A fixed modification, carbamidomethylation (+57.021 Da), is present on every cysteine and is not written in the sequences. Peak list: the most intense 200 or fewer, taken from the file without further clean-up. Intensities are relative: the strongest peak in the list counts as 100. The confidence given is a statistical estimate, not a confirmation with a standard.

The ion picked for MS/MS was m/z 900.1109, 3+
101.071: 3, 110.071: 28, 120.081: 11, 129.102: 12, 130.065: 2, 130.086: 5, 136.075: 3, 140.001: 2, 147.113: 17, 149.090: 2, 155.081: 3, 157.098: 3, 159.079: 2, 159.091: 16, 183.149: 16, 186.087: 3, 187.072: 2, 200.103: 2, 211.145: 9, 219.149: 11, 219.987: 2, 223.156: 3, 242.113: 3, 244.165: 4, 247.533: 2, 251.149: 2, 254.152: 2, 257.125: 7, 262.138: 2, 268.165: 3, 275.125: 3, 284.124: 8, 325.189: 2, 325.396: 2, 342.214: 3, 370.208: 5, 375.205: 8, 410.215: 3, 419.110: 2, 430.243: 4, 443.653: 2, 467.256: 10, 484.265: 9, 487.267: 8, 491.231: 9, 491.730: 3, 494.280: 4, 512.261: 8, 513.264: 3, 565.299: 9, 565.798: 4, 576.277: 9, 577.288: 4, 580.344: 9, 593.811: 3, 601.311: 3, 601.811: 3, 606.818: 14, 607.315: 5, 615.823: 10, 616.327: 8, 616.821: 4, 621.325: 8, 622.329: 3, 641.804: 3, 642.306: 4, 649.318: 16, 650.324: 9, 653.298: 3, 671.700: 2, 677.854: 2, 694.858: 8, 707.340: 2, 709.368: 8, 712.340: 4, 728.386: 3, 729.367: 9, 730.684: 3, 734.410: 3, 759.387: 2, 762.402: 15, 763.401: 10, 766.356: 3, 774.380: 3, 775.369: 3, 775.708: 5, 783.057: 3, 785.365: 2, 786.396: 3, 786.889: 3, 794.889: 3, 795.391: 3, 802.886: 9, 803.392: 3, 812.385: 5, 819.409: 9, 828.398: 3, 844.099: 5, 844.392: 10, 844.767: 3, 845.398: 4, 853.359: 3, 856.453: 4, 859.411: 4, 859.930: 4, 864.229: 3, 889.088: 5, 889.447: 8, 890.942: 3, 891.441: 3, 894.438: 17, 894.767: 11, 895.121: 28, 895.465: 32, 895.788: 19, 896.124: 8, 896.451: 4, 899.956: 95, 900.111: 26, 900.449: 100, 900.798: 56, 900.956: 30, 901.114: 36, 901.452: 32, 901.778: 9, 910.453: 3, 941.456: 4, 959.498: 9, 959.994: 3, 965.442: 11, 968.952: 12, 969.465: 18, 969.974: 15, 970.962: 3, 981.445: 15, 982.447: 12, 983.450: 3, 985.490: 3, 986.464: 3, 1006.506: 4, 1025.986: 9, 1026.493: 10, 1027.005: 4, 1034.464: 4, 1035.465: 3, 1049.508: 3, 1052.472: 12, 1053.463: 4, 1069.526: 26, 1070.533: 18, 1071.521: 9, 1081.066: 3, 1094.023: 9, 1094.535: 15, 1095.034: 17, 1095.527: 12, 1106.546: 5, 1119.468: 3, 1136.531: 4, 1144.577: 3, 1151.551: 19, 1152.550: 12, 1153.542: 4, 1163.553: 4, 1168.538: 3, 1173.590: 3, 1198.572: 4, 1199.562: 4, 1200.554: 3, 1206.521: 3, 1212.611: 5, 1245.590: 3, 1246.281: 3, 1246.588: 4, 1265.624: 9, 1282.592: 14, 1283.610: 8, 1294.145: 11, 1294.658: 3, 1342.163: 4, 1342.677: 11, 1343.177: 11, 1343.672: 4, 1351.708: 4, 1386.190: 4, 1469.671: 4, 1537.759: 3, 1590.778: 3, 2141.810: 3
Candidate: FVQHHIGPVNTWMGLHDQNGPWK (firm, 99%)
Precursor error: +3.2 ppm
Explained intensity: 35%
Backbone bonds with an ion: 17 of 22
Source protein: Asialoglycoprotein receptor 1 (ASGR1, P07306)
Species: Homo sapiens
Observed mass: 2697.311 Da
Order not fixed by the main ion series: F1-Q3, P8-N10, P21-W22
Assigned peaks: y1 (147.113) | y3 (430.243) | y4 (487.267) | y5 (601.311) | y6 (729.367) | y7 (844.392) | y8 (981.445) | y8(2+) (491.231) | y9 (1094.535) | y10 (1151.551) | y10(2+) (576.277) | y11 (1282.592) | y11(2+) (641.804) | y13(2+) (785.365) | y17(2+) (968.952) | y19(2+) (1094.023) | y20(3+) (775.369) | b3 (375.205) | b4 (512.261) | b5 (649.318) | b6 (762.402) | b7 (819.409) | b7(2+) (410.215) | b10(2+) (565.299) | b11(2+) (615.823) | b13(2+) (774.380) | b14(2+) (802.886) | b17(2+) (985.490) | b18(2+) (1049.508) | b19(2+) (1106.546) | y1-18 (129.102) | y1-17 (130.086) | y6-17 (712.340) | b11-18 (1212.611) | b11-18(2+) (606.818) | a2 (219.149) | a4 (484.265) | a5 (621.325) | a6 (734.410) | precursor-17(3+) (894.438) | precursor(3+) (900.111) | int GP (155.081) | int HI-28 (223.156) | int HI (251.149) | int IGP (268.165) | int HH (275.125) | immonium Q (101.071) | immonium H (110.071) | immonium F (120.081) | immonium W (159.091) | y8(2+) 13C (491.730) | b4 13C (513.264) | b10(2+) 13C (565.798) | b11-18(2+) 13C (607.315) | b11(2+) 13C (616.327) | a5 13C (622.329) | y11(2+) 13C (642.306) | b5 13C (650.324) | b6 13C (763.401) | y20(3+) 13C (775.708) | b14(2+) 13C (803.392) | y7 13C (845.398) | precursor-17(3+) 13C (894.767) | y8 13C (982.447) | y8 13C2 (983.450) | y10 13C (1152.550)

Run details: In terms of species, the sample is from Homo sapiens. The sample: method: Q Exactive, LC-MS/MS. The digestion used trypsin. Ion dissociation was performed by HCD.